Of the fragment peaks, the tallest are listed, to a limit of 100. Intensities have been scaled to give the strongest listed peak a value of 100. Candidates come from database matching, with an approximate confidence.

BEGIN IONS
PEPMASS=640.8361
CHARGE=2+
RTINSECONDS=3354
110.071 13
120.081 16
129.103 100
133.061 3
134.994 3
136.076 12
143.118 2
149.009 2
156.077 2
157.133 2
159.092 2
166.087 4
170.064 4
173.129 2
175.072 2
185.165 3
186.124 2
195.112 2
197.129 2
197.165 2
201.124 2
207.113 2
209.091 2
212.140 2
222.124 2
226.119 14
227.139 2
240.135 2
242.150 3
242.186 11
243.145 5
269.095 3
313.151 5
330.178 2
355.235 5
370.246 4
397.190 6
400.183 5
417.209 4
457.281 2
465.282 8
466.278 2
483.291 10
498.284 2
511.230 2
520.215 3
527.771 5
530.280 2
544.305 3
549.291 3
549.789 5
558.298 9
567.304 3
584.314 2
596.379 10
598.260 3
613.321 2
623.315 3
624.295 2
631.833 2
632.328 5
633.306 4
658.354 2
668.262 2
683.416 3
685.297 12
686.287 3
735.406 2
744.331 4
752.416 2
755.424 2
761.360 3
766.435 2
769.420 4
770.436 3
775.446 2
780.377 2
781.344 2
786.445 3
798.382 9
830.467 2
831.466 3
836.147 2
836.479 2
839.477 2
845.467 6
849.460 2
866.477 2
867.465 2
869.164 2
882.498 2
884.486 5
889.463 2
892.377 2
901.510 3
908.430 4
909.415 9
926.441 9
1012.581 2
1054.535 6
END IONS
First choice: [Acetyl]-ALKQISSNKCF [99%]
Modifications: acetylation on the N-terminus; Elemental formula: C56H93N15O17S; Calculated mass: 1279.6595 Da; Precursor mass error: -1.4 ppm; Explained intensity: 37%; Backbone bonds with an ion: 10 of 10; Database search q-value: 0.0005; Source protein: S-formylglutathione hydrolase (ESD, P10768); Position in protein: 2-12; Organism: Homo sapiens; Neutral mass: 1279.658 Da
Fragment matches:
- 120.081: imm(F)
- 166.087: y1
- 227.139: b2
- 269.095: y2
- 330.178: internal SNK
- 355.235: b3
- 370.246: internal LKQ
- 397.190: y3
- 417.209: internal SSNK
- 465.282: b4-H2O
- 483.291: b4
- 498.284: b9-NH3(2+)
- 511.230: y4
- 527.771: y9(2+)
- 549.291: b10-H2O(2+)
- 549.789: b10-NH3(2+)
- 558.298: b10(2+)
- 584.314: y10(2+)
- 596.379: b5
- 598.260: y5
- 631.833: prec-H2O(2+)
- 632.328: prec-NH3(2+)
- 685.297: y6
- 770.436: b7
- 780.377: y7-H2O
- 798.382: y7
- 866.477: b8-H2O
- 867.465: b8-NH3
- 884.486: b8
- 908.430: y8-H2O
- 909.415: y8-NH3
- 926.441: y8
- 1012.581: b9
- 1054.535: y9

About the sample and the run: Species listed for the study: Escherichia coli and Homo sapiens. The sample: strain: A549; material: cells. Which protease was used? None; the peptides were measured undigested. Instrument = Orbitrap Exploris 480; fragmentation = HCD.